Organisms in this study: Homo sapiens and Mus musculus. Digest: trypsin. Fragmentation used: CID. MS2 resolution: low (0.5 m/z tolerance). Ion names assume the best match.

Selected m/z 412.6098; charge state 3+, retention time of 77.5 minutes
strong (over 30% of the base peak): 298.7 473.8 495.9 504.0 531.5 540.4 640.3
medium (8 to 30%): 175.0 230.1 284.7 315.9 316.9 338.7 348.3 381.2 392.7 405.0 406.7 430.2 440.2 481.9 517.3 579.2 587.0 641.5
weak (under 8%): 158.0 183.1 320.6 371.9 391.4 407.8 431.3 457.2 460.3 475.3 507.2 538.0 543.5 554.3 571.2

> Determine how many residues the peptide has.
9 amino acid residues.

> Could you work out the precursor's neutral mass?
1234.808 Da = 3 × (m/z − 1.00728).

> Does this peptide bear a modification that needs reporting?
Yes, modified as follows: a TMT 6/10/11-plex tag on the N-terminus.

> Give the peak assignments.
175.0 y1 +R; 430.2 y4 +LAA; 640.3 y6 +PI; 320.6 y6²⁺; 440.2 b2 +(tmt)-PL; 298.7 b3²⁺ +R; 460.3 b6²⁺ +PIL; 495.9 b7²⁺ +A; 531.5 b8²⁺ +A; 158.0 y1-NH3; 579.2 b3-NH3; 406.7 prec-H2O³⁺; 431.3 y4 isotope

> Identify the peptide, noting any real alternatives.
#1 (tmt)-PLRPILAAR (prob. 0.99)

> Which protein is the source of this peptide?
Ras and Rab interactor 1 (RIN1, Q13671, Homo sapiens), residues 443 to 451; the same sequence is also encoded elsewhere (other genes: 1).

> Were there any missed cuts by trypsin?
Missed sites: 0.

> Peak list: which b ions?
b2, b3, b6, b7 and b8.